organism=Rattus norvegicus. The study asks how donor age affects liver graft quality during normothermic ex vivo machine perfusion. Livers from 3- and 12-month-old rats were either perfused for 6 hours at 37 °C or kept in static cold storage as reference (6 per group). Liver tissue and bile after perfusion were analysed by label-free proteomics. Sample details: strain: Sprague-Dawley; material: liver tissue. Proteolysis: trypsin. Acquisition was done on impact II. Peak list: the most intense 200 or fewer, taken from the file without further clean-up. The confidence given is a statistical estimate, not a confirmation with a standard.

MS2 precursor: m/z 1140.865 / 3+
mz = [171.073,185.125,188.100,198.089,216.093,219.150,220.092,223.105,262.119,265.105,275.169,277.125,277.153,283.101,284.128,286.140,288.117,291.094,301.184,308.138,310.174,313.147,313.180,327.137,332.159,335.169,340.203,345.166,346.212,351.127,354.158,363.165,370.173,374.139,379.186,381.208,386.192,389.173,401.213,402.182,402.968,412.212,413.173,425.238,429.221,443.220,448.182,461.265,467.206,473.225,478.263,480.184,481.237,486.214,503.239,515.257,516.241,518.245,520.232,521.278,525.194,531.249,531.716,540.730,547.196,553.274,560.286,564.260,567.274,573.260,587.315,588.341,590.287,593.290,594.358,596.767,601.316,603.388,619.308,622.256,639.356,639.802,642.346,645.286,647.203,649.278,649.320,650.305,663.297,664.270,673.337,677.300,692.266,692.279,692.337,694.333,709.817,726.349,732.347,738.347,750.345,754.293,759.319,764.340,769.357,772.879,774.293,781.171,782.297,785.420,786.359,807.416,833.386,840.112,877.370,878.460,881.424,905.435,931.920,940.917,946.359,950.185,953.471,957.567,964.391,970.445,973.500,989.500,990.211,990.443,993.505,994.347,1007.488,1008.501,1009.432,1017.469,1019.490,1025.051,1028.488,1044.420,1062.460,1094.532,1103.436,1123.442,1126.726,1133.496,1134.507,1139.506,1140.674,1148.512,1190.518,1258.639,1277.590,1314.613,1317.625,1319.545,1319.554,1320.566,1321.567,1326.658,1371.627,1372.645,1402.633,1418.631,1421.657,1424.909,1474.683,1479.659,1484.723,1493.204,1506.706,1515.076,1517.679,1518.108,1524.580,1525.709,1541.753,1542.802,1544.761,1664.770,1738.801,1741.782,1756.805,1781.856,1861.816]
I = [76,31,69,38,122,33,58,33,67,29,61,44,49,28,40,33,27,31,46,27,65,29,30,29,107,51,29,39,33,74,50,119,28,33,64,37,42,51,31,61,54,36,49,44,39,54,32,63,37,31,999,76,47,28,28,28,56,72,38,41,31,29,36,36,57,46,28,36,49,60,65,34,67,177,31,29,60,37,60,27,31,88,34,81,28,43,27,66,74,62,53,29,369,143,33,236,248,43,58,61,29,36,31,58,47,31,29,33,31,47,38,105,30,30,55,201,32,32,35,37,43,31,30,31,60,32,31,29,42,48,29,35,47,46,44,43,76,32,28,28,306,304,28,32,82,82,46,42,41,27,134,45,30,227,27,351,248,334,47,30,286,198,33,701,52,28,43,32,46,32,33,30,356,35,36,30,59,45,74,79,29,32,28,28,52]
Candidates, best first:
#1 (carb)-GYSFGHPSSVAGEVVFNTGLGGYSEALTDPAYK - moderate, 80%
Measured neutral mass: 3419.573 Da
Ions assigned: y2 = 310.174, y3 = 381.208, y4 = 478.263, y5 = 593.290, y6 = 694.333, y7 = 807.416, y8 = 878.460, y9 = 1007.488, y10 = 1094.532, y12 = 1314.613, y13 = 1371.627, y14 = 1484.723, y15 = 1541.753, y17 = 1756.805, b3 = 351.127, b6 = 692.279, b10 = 1062.460, b11 = 1133.496, b12 = 1190.518, b13 = 1319.554, b14 = 1418.631, b14++ = 709.817, b15 = 1517.679, b16 = 1664.770, y6-NH3 = 677.300, y9-H2O = 989.500, y17-H2O = 1738.801, b4-H2O = 480.184, b15-H2O++ = 750.345, b18-H2O = 1861.816, b18-NH3++ = 931.920, internal-FN = 262.119, internal-GEV = 286.140, internal-SEA = 288.117, internal-PAY = 332.159, internal-VVF = 346.212, internal-FNT = 363.165, b11 isotope = 1134.507, b13 isotope = 1320.566, b13 2nd isotope = 1321.567